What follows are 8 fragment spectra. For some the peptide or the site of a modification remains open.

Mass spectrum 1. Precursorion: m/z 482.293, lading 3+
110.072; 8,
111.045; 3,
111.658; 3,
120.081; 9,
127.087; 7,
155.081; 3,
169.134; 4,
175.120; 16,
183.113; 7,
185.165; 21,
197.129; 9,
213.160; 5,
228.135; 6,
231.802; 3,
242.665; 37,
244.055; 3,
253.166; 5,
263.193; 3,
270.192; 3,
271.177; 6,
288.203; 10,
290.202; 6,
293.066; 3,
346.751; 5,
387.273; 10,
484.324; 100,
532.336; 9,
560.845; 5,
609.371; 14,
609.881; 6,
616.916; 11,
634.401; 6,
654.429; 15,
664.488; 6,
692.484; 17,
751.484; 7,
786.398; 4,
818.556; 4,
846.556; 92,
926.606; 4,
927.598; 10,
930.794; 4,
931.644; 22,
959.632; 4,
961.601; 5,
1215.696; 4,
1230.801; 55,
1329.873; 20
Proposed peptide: LNPGHGLELLLIR (prob. 90%)
Bonds covered: 6 of 12
Neutral mass: 1443.857 Da
Stretches of unproven order: L1-N2, G6-L11
Peak assignments: 175.12 -> y1 | 288.20 -> y2 | 926.61 -> y8 | 532.34 -> y9++ | 560.85 -> y10++ | 609.37 -> y11++ | 228.14 -> b2 | 270.19 -> y2-H2O | 271.18 -> y2-NH3 | 110.07 -> H immonium

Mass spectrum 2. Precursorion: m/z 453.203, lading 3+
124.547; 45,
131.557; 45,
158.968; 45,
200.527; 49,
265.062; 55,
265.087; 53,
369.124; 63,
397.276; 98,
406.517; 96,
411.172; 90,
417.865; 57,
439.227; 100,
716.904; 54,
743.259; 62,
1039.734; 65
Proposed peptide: RDDM(ox)WTTFNR (prob. 60%)
Neutral mass: 1356.587 Da
Peak assignments: 411.17 -> b6++

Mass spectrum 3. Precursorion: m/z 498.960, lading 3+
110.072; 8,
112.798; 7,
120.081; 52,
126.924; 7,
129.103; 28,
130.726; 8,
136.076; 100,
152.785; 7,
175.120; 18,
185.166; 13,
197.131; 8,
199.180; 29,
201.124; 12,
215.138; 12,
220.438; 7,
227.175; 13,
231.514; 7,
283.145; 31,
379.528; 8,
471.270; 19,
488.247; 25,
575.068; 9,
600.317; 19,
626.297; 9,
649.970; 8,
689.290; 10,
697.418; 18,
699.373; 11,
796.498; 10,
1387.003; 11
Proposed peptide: KLGVEVAVVEAQPR (prob. 90%)
Bonds covered: 5 of 13
From protein: Dihydrolipoyl dehydrogenase (lpdV, Q9I1L9)
Taxon: Pseudomonas aeruginosa
Neutral mass: 1493.858 Da
Stretches of unproven order: K1-A7, A11-P13
Peak assignments: 175.12 -> y1 | 471.27 -> y4 | 600.32 -> y5 | 699.37 -> y6 | 697.42 -> b7 | 796.50 -> b8

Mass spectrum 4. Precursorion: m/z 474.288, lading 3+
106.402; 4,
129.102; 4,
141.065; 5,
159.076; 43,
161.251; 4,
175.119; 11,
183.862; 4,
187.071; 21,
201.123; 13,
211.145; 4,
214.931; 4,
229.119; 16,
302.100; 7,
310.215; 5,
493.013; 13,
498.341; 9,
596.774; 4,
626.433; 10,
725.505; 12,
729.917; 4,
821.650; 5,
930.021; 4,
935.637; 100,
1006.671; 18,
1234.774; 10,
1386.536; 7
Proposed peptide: DADLAPLVKPLLR (prob. 99%)
Bonds covered: 8 of 12
From protein: UDP-N-acetylmuramate--L-alanine ligase (murC, Q9HW02)
Taxon: Pseudomonas aeruginosa
Neutral mass: 1419.842 Da
Stretches of unproven order: D1-A2, P6-L7, P10-L12
Peak assignments: 175.12 -> y1 | 498.34 -> y4 | 626.43 -> y5 | 725.51 -> y6 | 935.64 -> y8 | 1006.67 -> y9 | 1234.77 -> y11 | 187.07 -> b2 | 302.10 -> b3 | 159.08 -> a2 | 201.12 -> internal-DL-CO | 211.15 -> internal-PL | 229.12 -> internal-DL | 310.22 -> internal-PLV

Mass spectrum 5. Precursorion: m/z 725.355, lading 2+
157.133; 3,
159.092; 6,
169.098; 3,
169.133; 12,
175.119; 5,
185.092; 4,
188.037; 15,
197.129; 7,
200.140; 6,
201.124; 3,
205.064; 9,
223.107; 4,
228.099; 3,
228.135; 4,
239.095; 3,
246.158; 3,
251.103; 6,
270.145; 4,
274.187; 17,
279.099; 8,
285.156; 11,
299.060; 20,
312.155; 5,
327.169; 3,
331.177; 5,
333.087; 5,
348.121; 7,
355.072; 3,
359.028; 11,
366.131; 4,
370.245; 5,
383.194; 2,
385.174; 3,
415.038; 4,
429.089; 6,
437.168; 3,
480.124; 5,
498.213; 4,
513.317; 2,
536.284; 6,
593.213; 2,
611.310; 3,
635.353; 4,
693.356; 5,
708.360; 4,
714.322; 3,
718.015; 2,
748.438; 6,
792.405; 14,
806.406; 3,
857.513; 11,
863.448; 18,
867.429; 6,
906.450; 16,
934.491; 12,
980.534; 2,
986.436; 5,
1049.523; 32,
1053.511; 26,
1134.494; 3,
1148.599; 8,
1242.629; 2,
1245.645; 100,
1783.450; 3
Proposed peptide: GM(ox)PVDADLVFDVR (prob. 99%)
Bonds covered: 10 of 12
From protein: Nucleotide-binding protein PA4465 (PA4465, Q9HVV3)
Taxon: Pseudomonas aeruginosa
Neutral mass: 1448.695 Da
Stretches of unproven order: G1-M2, F10-D11
Peak assignments: 175.12 -> y1 | 274.19 -> y2 | 536.28 -> y4 | 635.35 -> y5 | 748.44 -> y6 | 863.45 -> y7 | 934.49 -> y8 | 1049.52 -> y9 | 1148.60 -> y10 | 1245.65 -> y11 | 205.06 -> b2 | 693.36 -> precursor-CH4SO++ | 169.13 -> internal-PV-CO | 197.13 -> internal-PV | 312.16 -> internal-PVD | 383.19 -> internal-PVDA

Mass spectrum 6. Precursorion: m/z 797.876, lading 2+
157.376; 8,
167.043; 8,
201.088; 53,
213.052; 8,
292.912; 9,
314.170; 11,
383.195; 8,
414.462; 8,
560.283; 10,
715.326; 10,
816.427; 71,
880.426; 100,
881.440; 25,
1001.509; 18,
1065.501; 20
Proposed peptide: AELSENAPTM(ox)LQM(ox)K (prob. 90%)
Bonds covered: 4 of 13
From protein: Polyribonucleotide nucleotidyltransferase (pnp, Q9HV59)
Taxon: Pseudomonas aeruginosa
Neutral mass: 1593.737 Da
Stretches of unproven order: A1-E2, S4-E5, N6-A7, P8-K14
Peak assignments: 880.43 -> y7 | 1065.50 -> y9 | 201.09 -> b2 | 314.17 -> b3 | 715.33 -> b7 | 816.43 -> y7-CH4SO | 1001.51 -> y9-CH4SO | 383.20 -> b4-H2O

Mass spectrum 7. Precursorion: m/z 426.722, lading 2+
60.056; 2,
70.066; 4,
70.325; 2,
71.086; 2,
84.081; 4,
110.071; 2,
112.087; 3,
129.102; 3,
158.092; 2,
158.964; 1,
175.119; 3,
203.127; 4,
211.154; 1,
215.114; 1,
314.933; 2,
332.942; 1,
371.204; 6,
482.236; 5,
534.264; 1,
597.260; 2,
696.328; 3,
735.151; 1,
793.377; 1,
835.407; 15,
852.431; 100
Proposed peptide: RVDYSGR (prob. 90%)
Bonds covered: 5 of 6
From protein: DNA-directed RNA polymerase subunit beta' (rpoC, Q9HWC9)
Taxon: Pseudomonas aeruginosa
Neutral mass: 851.429 Da
Stretches of unproven order: S5-G6
Peak assignments: 175.12 -> y1 | 482.24 -> y4 | 597.26 -> y5 | 696.33 -> y6 | 371.20 -> b3 | 534.26 -> b4 | 158.09 -> y1-NH3 | 215.11 -> y2-NH3 | 852.43 -> precursor | 112.09 -> R-NH3 immonium

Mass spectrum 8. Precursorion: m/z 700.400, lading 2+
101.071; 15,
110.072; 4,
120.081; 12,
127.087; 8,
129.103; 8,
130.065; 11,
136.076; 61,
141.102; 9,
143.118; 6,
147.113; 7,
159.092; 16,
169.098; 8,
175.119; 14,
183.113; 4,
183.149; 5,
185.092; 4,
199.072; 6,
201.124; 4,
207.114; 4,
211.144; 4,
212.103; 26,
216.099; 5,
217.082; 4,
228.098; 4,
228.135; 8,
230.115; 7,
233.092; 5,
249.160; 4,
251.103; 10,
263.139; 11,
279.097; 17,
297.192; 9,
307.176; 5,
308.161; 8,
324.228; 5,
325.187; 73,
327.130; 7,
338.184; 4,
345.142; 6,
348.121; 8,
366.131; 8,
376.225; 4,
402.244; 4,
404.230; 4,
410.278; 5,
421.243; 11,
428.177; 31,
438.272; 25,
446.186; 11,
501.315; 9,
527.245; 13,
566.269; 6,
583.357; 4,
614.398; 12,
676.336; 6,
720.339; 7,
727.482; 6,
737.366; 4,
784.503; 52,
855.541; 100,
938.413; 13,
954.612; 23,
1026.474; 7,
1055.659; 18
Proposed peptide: DTQTVAGLIVNLR (prob. 99%)
Bonds covered: 10 of 12
From protein: DNA polymerase III subunit alpha (dnaE, Q9HXZ1)
Taxon: Pseudomonas aeruginosa
Neutral mass: 1398.785 Da
Stretches of unproven order: D1-T2, N11-L12
Peak assignments: 175.12 -> y1 | 402.24 -> y3 | 501.32 -> y4 | 614.40 -> y5 | 727.48 -> y6 | 784.50 -> y7 | 855.54 -> y8 | 954.61 -> y9 | 1055.66 -> y10 | 217.08 -> b2 | 345.14 -> b3 | 446.19 -> b4 | 583.36 -> y11-H2O++ | 199.07 -> b2-H2O | 327.13 -> b3-H2O | 428.18 -> b4-H2O | 527.25 -> b5-H2O | 228.14 -> internal-VAG | 101.07 -> Q immonium

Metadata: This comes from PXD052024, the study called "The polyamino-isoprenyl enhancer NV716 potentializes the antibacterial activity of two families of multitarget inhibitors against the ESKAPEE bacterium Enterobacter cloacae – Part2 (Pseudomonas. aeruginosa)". Species sampled: Pseudomonas aeruginosa BWHPSA046. The proteins underwent trypsin digestion. Spectra from Q Exactive Plus. Fragment peaks have been charge-reduced to 1+ wherever their charge could be determined.